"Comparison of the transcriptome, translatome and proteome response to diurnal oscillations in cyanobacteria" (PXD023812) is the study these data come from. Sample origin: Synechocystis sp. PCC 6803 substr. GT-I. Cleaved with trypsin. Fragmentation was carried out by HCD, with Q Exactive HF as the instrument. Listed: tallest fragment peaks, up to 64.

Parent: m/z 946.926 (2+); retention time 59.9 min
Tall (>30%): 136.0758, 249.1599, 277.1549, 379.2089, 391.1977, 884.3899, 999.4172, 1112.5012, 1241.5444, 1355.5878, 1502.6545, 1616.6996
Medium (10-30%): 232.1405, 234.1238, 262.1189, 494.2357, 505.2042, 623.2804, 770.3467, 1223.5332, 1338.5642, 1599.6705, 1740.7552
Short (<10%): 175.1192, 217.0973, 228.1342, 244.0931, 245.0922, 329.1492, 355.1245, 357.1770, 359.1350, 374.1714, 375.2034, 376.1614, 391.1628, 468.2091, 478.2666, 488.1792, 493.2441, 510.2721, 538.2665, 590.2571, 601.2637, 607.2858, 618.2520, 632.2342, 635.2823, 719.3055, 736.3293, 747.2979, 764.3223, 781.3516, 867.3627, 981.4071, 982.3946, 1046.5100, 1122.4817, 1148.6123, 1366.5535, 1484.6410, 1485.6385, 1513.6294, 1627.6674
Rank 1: YLNFNEIDNFEDFGR
Confidence: near certain, 99%
Also possible: none found
Formula: C86H117N21O28 | Theoretical neutral mass: 1891.8377 Da | Intensity explained: 90% | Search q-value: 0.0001 | Taxon: Synechocystis sp. | Neutral mass: 1891.837 Da | Order not fixed by the main ion series: Y1-L2
Marked peaks: 999.4172 (y8); 1112.5012 (y9); 1355.5878 (y11); 136.0758 (imm(Y)); 249.1599 (a2); 1241.5444 (y10); 884.3899 (y7); 379.2089 (y3); 391.1977 (b3); 277.1549 (b2); 1502.6545 (y12); 1616.6996 (y13); 234.1238 (internal-NF-CO); 494.2357 (y4); 623.2804 (y5); 262.1189 (internal-NF); 232.1405 (y2); 770.3467 (y6); 505.2042 (internal-NFNE); 1338.5642 (y11-NH3); 1599.6705 (y13-NH3); 1223.5332 (y10-H2O); 244.0931 (internal-NE); 228.1342 (internal-LN); 175.1192 (y1); 764.3223 (b6-NH3); 781.3516 (b6); 510.2721 (a4); 538.2665 (b4); 376.1614 (internal-NFN); 635.2823 (b5-NH3); 982.3946 (y8-NH3); 1485.6385 (y12-NH3); 867.3627 (y7-NH3); 981.4071 (y8-H2O); 375.2034 (internal-LNF); 391.1628 (internal-FNE); 374.1714 (b3-NH3); 357.1770 (internal-NEI); 1484.6410 (y12-H2O)